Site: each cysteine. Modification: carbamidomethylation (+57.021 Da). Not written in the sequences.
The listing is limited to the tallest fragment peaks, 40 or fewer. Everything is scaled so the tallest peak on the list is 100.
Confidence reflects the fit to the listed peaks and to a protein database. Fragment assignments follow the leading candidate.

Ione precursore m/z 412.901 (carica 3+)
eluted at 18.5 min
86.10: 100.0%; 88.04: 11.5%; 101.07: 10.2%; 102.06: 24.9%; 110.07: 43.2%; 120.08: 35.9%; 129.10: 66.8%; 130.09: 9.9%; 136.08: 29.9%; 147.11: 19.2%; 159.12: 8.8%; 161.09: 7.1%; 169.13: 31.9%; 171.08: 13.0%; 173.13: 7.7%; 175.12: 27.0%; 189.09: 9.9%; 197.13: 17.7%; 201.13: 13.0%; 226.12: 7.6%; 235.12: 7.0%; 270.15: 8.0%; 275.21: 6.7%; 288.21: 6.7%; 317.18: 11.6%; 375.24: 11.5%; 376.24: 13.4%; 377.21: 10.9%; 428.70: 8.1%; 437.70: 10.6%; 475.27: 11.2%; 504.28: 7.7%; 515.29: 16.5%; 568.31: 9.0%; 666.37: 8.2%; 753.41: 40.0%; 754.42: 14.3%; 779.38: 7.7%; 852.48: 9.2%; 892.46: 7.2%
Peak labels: 175.12 y1, 288.21 y2, 666.37 y6, 753.41 y7, 377.21 y7++, 852.48 y8, 475.27 y9++, 317.18 y9+++, 189.09 b2, 171.08 b2-H2O, 270.15 b3-H2O, 161.09 a2, 86.10 Imm-L/I, 110.07 Imm-H
Putative peptide: STVPVSGPSHLR
Estimated confidence: 99%
Mods: none; Chemical formula: C53H89N17O17; Explained intensity: 42%; Backbone bonds with an ion: 7 of 11; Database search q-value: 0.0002; Observed mass: 1235.681 Da

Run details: Sample origin: Homo sapiens. Sample details: strain: HK-2; material: cells. The peptides come from proteins digested with trypsin. MS/MS on Q Exactive, fragmentation by HCD.